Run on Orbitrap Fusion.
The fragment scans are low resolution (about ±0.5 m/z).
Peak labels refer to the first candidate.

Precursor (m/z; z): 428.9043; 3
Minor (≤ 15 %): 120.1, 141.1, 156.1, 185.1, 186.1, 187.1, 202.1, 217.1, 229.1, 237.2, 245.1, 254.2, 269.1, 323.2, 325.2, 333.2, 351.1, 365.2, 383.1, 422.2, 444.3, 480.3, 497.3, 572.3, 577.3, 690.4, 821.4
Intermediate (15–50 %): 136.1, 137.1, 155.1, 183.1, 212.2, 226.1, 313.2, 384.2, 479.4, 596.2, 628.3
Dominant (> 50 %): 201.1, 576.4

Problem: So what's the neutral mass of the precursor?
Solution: Multiplying (m/z − 1.00728) by 3 gives a neutral mass of 1283.691 Da.

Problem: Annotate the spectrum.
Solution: y1 (155.1); y2 (254.2); y4 (479.4); y5 (576.4); y6 (690.4); y7 (821.4); y1-H2O (137.1); y2-NH3 (237.2); y3-NH3 (365.2); y4 M+1 (480.3); y5 M+1 (577.3)

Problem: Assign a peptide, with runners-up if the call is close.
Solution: LNVHMNPPQVK(+8)
Match confidence: very strong, 99%
Next best: none found